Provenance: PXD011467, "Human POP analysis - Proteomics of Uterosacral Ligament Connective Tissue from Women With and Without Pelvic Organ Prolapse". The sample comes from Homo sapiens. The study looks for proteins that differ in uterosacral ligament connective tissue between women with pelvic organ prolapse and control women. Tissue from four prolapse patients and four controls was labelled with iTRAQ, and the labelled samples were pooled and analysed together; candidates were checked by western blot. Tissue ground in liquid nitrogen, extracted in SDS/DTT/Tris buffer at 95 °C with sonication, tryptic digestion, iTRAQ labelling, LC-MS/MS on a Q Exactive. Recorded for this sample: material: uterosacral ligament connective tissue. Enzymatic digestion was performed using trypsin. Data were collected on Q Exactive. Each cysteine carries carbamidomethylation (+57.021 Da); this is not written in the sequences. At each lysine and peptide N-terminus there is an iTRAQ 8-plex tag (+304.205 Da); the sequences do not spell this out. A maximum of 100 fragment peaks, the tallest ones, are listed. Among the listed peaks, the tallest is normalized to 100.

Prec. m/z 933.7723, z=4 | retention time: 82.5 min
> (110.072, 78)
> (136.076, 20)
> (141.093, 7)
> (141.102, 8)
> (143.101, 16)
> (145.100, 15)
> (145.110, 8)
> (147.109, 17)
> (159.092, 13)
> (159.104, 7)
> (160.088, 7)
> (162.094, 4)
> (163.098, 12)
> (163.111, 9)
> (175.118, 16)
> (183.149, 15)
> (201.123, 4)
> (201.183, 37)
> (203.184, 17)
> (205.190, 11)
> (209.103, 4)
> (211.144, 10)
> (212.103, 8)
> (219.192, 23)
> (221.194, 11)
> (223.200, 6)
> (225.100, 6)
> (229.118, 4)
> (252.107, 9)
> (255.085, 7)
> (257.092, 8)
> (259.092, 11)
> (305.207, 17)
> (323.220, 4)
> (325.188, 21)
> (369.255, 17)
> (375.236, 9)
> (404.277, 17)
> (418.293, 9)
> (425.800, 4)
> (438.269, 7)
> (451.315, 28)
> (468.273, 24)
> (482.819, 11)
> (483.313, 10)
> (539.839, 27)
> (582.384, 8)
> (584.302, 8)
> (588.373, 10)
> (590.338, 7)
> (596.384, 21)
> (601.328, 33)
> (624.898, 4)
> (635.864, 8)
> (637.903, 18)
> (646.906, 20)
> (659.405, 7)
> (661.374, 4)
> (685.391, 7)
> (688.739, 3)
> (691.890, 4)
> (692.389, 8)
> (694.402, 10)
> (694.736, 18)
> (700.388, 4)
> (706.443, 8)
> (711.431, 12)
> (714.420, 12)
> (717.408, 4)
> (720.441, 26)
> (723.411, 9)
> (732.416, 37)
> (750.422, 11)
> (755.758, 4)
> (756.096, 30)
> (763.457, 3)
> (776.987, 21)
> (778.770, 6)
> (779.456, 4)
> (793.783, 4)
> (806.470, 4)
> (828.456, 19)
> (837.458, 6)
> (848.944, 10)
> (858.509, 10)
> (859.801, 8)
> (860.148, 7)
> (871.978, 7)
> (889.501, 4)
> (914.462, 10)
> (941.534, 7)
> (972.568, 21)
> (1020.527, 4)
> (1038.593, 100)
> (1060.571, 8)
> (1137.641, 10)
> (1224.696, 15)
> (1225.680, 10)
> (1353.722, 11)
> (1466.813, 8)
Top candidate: KLNNLTFLYLDHNALESVPLNLPESLR
Reliability: 99%
Modifications: only the fixed ones
Formula: C156[13C]14H275N43[15N]2O48
Error: -7.2 ppm
Bonds covered: 23 of 26
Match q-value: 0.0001
Protein: Mimecan (OGN, P20774)
Position in protein: 211-237
Species: Homo sapiens
Neutral mass: 3731.060 Da
Fragment ions:
110.072	imm H
136.076	imm Y
175.118	y1
183.149	PL-CO internal
201.123	SL internal
211.144	PL internal
229.118	LD internal
252.107	HN internal
325.188	PLN internal
369.255	b1^2
375.236	y3
425.800	b2^2
438.269	PLNL internal
482.819	b3^2
539.839	b4^2
584.302	y5-NH3
596.384	b5^2
601.328	y5
637.903	b6-H2O^2
646.906	b6^2
694.402	b12^3
694.736	b12^3 iso1
711.431	b7-H2O^2
714.420	y6
720.441	b7^2
732.416	b13^3
756.096	b14^3
776.987	b8^2
793.783	b15^3
828.456	y7
858.509	b9^2
941.534	y8
972.568	b11^2
1038.593	y9
1137.641	y10
1224.696	y11
1353.722	y12
1466.813	y13